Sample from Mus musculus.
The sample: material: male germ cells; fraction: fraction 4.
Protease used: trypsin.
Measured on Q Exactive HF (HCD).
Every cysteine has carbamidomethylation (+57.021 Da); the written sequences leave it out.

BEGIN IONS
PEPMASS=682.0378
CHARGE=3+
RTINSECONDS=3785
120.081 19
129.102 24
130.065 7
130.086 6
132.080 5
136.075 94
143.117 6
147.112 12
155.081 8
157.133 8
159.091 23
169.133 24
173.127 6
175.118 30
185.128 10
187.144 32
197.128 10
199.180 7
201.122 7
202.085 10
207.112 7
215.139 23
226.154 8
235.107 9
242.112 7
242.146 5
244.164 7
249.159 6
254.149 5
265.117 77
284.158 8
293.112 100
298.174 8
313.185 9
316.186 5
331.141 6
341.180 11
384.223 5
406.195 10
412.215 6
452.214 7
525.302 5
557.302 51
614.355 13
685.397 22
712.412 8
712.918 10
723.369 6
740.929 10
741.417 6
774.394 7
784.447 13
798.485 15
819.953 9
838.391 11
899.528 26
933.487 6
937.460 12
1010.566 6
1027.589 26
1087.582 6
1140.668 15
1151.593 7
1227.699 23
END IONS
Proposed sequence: YEIASGPVSLQTLKPVADR (99%)
Mods: none | Intensity explained: 74% | Bond coverage: 13 of 18 | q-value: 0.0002 | Protein match: WD repeat-containing protein WRAP73 (Wrap73, Q9JM98) | Location: 308-326 | Precursor neutral mass: 2043.092 Da | Order not fixed by the main ion series: Y1-E2, P7-V8, P15-D18
Peak annotations:
| m/z | ion |
|---|---|
| 293.112 | b2 |
| 136.075 | Y immonium |
| 265.117 | a2 |
| 557.302 | y5 |
| 187.144 | int(TL-CO) |
| 175.118 | y1 |
| 1027.589 | y9 |
| 899.528 | y8 |
| 169.133 | int(PV-CO) |
| 1227.699 | y11 |
| 215.139 | int(TL) |
| 685.397 | y6 |
| 798.485 | y7 |
| 1140.668 | y10 |
| 784.447 | y15^2 |
| 614.355 | y11^2 |
| 341.180 | int(SGPV) |
| 406.195 | b3 |
| 197.128 | int(PV) |
| 740.929 | y14^2 |
| 185.128 | int(IA) |
| 712.918 | y13^2+i |
| 819.953 | y16^2 |
| 157.133 | int(IA-CO) |
| 155.081 | int(GP) |
| 284.158 | int(PVS) |
| 712.412 | y13^2 |
| 226.154 | int(KP) |
| 242.112 | int(SGP) |
| 201.122 | int(SL) |
| 173.127 | int(SL-CO) |
| 1010.566 | y9-NH3 |
| 525.302 | int(PVSLQ) |
| 254.149 | int(GPV) |